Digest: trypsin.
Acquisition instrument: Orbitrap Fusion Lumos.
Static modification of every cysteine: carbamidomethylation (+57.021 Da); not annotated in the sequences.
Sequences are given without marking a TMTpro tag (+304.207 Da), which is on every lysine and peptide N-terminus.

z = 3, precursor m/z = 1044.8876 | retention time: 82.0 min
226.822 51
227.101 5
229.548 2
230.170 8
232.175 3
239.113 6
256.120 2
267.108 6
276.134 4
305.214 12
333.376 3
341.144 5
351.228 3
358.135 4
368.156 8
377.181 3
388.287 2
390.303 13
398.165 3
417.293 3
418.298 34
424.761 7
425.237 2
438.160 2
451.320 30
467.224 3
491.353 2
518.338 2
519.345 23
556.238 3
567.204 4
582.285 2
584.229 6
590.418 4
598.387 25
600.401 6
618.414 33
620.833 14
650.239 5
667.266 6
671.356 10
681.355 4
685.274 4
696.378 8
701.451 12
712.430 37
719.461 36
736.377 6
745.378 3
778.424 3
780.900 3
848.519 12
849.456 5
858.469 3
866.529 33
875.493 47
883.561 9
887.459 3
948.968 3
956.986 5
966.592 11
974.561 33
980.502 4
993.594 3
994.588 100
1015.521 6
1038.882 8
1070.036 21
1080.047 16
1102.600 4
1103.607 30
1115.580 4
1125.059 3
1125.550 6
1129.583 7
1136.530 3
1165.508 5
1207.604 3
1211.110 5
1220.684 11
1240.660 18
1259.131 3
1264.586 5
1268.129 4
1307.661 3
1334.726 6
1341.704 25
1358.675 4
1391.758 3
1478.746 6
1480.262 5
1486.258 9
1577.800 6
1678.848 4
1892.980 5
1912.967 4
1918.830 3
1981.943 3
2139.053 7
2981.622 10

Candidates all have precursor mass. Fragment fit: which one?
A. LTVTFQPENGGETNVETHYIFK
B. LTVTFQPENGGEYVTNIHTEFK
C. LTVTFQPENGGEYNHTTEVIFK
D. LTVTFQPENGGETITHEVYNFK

The answer is D. Totals of matched b and y ions: 21 for A, 20 for B, 20 for C and 34 for D.

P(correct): 99%
Ions assigned:
* 227.10 = int PE
* 239.11 = int TH
* 267.11 = int HE
* 276.13 = int FQ
* 305.21 = whole tag
* 341.14 = int PEN
* 358.14 = int ENGG
* 368.16 = int THE
* 377.18 = int TFQ
* 390.30 = a1
* 398.17 = int PENG
* 418.30 = b1
* 451.32 = y1
* 467.22 = int THEV
* 491.35 = a2
* 519.35 = b2
* 584.23 = int PENGGE
* 590.42 = a3
* 598.39 = y2
* 600.40 = b3-H2O
* 618.41 = b3
* 620.83 = y7²⁺
* 671.36 = y8²⁺
* 701.45 = b4-H2O
* 712.43 = y3
* 719.46 = b4
* 778.42 = y10²⁺
* 848.52 = b5-H2O
* 858.47 = y4-NH3
* 866.53 = b5
* 875.49 = y4
* 956.99 = y14²⁺
* 966.59 = a6
* 974.56 = y5
* 994.59 = b6
* 1015.52 = b16²⁺
* 1038.88 = parent-H2O³⁺
* 1070.04 = y16²⁺
* 1080.05 = b17²⁺
* 1103.61 = y6
* 1125.06 = y17-H2O²⁺
* 1125.55 = y17-NH3²⁺
* 1129.58 = b18²⁺
* 1207.60 = y18²⁺
* 1211.11 = b19²⁺
* 1220.68 = b8
* 1240.66 = y7
* 1259.13 = b20-H2O²⁺
* 1268.13 = b20²⁺
* 1307.66 = y20²⁺
* 1334.73 = b9
* 1341.70 = y8
* 1391.76 = b10
* 1577.80 = b12
* 1678.85 = b13
* 1892.98 = b15
* 1912.97 = y14
* 2139.05 = y16